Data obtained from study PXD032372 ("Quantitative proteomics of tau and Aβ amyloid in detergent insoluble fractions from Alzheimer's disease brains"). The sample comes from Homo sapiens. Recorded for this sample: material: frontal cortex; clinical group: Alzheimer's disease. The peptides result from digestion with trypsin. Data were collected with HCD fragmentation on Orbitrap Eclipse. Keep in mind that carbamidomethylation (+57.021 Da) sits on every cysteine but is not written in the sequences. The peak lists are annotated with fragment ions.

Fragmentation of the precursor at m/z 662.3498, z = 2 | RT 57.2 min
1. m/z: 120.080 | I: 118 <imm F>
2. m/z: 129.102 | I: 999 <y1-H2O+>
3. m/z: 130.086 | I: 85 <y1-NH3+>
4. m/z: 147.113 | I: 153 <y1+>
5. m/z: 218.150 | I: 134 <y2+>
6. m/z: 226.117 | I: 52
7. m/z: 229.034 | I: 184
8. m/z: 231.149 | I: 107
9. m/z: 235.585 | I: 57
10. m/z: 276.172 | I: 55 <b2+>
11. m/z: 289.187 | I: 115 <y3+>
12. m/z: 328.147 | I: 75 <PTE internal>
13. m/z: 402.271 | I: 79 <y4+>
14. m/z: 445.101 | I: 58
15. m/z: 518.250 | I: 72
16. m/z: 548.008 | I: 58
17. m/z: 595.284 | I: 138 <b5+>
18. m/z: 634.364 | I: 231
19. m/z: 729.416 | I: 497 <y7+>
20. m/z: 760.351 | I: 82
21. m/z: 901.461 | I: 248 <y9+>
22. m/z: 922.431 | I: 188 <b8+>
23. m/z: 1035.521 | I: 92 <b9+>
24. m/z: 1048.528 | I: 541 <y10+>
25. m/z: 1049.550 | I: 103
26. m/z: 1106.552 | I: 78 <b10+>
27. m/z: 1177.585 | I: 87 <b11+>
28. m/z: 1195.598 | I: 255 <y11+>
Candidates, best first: {"KFFGDPTELAAK": "99%"}
PTMs: none
Monoisotopic mass: 1322.6871 Da
Precursor error: -1.5 ppm
Share of listed intensity explained: 80%
Cleavages seen: 8 of 11
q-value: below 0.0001
Protein match: Spectrin beta chain, non-erythrocytic 4 (SPTBN4, Q9H254)
Position in protein: 2132-2143
Order not shown by the fragments: G4-D5, P6-E8